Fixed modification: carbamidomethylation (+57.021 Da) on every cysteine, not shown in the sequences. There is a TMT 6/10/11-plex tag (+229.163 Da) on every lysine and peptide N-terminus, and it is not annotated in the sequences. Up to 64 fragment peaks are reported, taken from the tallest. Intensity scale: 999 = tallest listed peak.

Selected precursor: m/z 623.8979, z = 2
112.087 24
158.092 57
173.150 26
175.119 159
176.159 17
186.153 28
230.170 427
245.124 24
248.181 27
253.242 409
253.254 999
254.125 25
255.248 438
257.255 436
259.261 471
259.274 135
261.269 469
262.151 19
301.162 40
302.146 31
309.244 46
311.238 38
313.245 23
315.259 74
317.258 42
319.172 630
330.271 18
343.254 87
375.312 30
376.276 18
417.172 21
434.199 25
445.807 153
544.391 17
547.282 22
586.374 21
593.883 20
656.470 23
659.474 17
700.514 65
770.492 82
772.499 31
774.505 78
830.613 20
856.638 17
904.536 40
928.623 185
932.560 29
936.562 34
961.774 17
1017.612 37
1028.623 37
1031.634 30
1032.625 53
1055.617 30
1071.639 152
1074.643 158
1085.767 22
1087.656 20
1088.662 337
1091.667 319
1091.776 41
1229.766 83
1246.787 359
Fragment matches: imm. R-NH3 112.087; y1-NH3 158.092; y1 175.119; intact tag 230.170; y2-NH3 245.124; y2 262.151; y3-H2O 301.162; y3-NH3 302.146; a1 315.259; y3 319.172; b1 343.254; y4-NH3 417.172; y4 434.199; y5 547.282; b2 700.514; y6 904.536; b4 928.623; precursor 1246.787
Best match: IKLDGSR, 0.99
Mods: only the fixed ones
Calculated mass: 1245.7811 Da
Bond coverage: 6 of 6
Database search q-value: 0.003
Taxon: Mytilus galloprovincialis
Order not fixed by the main ion series: none

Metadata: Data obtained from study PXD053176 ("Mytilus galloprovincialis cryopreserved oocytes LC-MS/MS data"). Sample organism: Mytilus galloprovincialis. The sample: material: oocytes; multiplexed conditions: seawater control, DMSO 1.5 M, ethylene glycol 1.5 M, each cryoprotectant with flash freezing or monitored slow freezing; fraction: 6. Proteins were proteolysed with trypsin. Source instrument: LTQ Orbitrap Elite.